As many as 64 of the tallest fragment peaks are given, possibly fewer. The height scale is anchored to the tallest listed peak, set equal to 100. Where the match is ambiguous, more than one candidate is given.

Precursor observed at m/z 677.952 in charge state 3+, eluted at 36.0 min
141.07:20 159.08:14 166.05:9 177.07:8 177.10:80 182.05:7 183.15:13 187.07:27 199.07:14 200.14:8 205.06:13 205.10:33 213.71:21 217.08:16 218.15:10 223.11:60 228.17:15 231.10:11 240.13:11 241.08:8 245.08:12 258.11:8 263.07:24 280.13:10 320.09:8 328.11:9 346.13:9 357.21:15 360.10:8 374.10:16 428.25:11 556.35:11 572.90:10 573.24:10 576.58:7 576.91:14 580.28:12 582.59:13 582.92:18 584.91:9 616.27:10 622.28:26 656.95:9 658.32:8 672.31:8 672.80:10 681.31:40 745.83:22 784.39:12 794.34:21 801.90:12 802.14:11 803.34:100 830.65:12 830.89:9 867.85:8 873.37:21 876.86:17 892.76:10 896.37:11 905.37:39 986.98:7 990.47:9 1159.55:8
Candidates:
* KVEAKEESEESDEDM(ox)GFG	0.99
PTMs: oxidation on M15; Calculated monoisotopic mass: 2030.8263 Da; Share of listed intensity explained: 45%; Bond coverage: 10 of 17; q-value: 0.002; Precursor neutral mass: 2030.834 Da; Order not shown by the fragments: K1-V2, E6-E10, S11-D12, F17-G18
Assignments: 205.10 y2-H2O; 223.11 y2; 228.17 b2; 280.13 y3; 320.09 int DM(ox)G; 328.11 int EES-H2O; 346.13 int EES; 357.21 b3; 360.10 int DED; 428.25 b4; 556.35 b5; 580.28 b10++; 672.31 b12-H2O++; 672.80 b12-NH3++; 681.31 b12++; 745.83 b13++; 794.34 b14-H2O++; 803.34 b14++; 867.85 b15-H2O++; 876.86 b15++; 896.37 b16-H2O++; 905.37 b16++; 1159.55 b10

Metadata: Derived from Homo sapiens. Recorded for this sample: strain: HAP1; material: cultured cells; extract: HLA class I immunopeptides (W6/32 immunoprecipitation). Sample preparation did not include digestion with a protease. Instrument: Q Exactive HF; fragmentation: HCD.